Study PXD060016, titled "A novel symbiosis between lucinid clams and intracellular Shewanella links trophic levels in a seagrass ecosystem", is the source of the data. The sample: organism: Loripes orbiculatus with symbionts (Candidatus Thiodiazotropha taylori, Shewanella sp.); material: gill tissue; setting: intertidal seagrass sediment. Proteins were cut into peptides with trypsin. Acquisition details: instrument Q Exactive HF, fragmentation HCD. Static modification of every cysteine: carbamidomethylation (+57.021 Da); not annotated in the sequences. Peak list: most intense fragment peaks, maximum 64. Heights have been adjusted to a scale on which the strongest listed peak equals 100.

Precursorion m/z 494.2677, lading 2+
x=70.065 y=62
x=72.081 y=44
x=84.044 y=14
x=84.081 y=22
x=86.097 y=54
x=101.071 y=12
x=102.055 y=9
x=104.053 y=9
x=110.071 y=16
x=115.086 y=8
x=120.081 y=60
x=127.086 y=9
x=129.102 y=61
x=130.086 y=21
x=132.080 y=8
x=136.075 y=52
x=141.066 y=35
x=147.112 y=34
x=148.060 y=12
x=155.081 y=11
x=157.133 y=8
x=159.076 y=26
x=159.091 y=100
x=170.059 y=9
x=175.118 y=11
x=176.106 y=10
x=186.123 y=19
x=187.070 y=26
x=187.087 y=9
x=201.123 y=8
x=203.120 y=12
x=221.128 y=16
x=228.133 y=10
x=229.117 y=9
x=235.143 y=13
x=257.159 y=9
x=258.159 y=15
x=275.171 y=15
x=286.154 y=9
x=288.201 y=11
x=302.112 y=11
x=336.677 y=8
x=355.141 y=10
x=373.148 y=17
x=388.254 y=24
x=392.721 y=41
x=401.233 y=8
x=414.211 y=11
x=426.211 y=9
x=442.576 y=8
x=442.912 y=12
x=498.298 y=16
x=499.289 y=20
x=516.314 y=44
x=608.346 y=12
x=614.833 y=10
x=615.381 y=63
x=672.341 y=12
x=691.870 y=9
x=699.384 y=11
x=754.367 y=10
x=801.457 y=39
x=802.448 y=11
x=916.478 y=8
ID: ADWVQIQK
Match confidence: near certain
Mods: none
Calculated monoisotopic mass: 986.5185 Da
Precursor error: +2.3 ppm
Share of listed intensity explained: 59%
Backbone bonds with an ion: 7 of 7
Neutral mass: 986.521 Da
Order not shown by the fragments: none
Ions assigned: 147.112 y1 | 275.171 y2 | 388.254 y3 | 516.314 y4 | 615.381 y5 | 801.457 y6 | 401.233 y6++ | 916.478 y7 | 187.070 b2 | 373.148 b3 | 129.102 y1-H2O | 130.086 y1-NH3 | 257.159 y2-H2O | 498.298 y4-H2O | 499.289 y4-NH3 | 392.721 y6-NH3++ | 355.141 b3-H2O | 159.076 a2 | 228.133 int(VQ) | 258.159 int(WV-CO) | 286.154 int(WV) | 302.112 int(DW) | 414.211 int(WVQ) | 72.081 immonium V | 84.044 immonium Q-NH3 | 84.081 immonium K-NH3 | 86.097 immonium L/I | 101.071 immonium Q | 159.091 immonium W